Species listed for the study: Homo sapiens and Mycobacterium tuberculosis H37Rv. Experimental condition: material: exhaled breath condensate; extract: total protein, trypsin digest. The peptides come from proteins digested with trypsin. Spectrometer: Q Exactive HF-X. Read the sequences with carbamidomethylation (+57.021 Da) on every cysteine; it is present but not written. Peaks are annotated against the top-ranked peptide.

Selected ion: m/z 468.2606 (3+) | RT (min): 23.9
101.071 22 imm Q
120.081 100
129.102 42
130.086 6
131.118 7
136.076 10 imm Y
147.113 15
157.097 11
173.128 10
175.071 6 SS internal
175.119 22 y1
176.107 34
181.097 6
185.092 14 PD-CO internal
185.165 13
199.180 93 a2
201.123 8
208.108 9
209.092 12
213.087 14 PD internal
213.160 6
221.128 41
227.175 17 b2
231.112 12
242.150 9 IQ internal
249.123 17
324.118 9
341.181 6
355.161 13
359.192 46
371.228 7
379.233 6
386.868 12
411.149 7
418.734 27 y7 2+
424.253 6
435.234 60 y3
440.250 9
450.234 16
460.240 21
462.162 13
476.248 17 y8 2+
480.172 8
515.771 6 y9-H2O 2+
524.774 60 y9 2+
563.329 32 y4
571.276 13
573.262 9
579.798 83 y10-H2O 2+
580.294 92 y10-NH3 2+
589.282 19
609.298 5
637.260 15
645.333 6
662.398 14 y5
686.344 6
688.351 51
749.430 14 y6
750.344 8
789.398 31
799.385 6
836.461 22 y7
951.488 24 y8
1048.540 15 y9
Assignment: LIQPDSSVKPYR
Confidence: high, 99%
Other contenders: none close
Formula: C63H103N17O19; Precursor error: -1.2 ppm; Bonds covered: 9 of 11; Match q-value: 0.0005; From protein: Fibrinogen beta chain (FGB, P02675); Residues: 256-267; Protein's organism: Homo sapiens; Neutral mass: 1401.760 Da; Order taken from the database: P10-Y11